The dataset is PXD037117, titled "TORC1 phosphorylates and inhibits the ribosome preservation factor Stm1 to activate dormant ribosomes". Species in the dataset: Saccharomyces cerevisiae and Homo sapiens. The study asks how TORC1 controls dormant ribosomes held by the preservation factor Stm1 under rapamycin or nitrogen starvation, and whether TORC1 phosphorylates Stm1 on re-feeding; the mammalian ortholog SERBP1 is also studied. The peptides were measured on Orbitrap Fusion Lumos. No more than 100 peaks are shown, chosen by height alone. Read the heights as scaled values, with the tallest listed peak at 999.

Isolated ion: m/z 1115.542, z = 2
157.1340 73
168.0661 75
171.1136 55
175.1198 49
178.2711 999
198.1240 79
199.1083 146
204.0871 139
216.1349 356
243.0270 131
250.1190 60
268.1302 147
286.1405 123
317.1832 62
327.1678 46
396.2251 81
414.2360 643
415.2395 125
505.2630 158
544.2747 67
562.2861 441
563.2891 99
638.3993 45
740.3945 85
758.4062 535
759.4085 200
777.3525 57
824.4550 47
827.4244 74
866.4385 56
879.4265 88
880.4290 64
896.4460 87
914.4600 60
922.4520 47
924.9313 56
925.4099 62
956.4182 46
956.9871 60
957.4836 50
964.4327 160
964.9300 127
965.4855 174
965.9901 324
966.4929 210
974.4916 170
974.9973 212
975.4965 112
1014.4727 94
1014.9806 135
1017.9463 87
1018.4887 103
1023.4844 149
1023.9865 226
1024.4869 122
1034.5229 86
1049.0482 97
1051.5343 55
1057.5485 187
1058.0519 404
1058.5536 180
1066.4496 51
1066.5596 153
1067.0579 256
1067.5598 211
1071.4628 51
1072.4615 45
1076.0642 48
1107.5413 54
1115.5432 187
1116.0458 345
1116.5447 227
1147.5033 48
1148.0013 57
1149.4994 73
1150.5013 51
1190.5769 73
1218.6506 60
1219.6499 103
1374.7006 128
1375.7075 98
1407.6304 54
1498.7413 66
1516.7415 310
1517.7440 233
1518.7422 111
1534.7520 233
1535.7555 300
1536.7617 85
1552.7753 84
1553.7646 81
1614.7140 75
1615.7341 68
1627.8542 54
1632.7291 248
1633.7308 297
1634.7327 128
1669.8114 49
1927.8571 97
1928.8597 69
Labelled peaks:
y5	505.2630
y6 +G	562.2861
y8 +PV	758.4062
y9 +S(ph)	925.4099
y11 +HS	1149.4994
y16	1632.7291
y20^2	1023.4844
b8	824.4550
b12	1218.6506
y2-H2O	216.1349
y6-H2O	544.2747
y8-H2O	740.3945
y9-H3PO4	827.4244
y10-H3PO4	914.4600
y16-H3PO4	1534.7520
y16-H2O	1614.7140
y20-H3PO4^2	974.4916
y20-H2O^2	1014.4727
y20-NH3^2	1014.9806
b14-H3PO4	1374.7006
b17-H3PO4	1627.8542
a2	157.1340
parent-H3PO4^2	1066.5596
parent^2	1115.5432
int. PTS-H2O	268.1302
int. PTS	286.1405
int. TSK	317.1832
int. PTSK	414.2360
int. PTSK iso1	415.2395
y6 iso1	563.2891
y8 iso1	759.4085
y20-H3PO4^2 iso1	974.9973
y20-H3PO4^2 iso2	975.4965
y20^2 iso1	1023.9865
y20^2 iso2	1024.4869
parent-H3PO4^2 iso1	1067.0579
parent-H3PO4^2 iso2	1067.5598
parent^2 iso1	1116.0458
parent^2 iso2	1116.5447
y11 iso1	1150.5013
b14-H3PO4 iso1	1375.7075
y16-H3PO4 iso1	1535.7555
y16-H3PO4 iso2	1536.7617
y16-H2O iso1	1615.7341
y16 iso1	1633.7308
y16 iso2	1634.7327
Peptide: ALPTSKPEGSLHSS(ph)PVGPSSSK (confidence 0.95)
Mods: phosphorylation on S14
Chemical formula: C92H153N26O36P
Precursor neutral mass: 2229.069 Da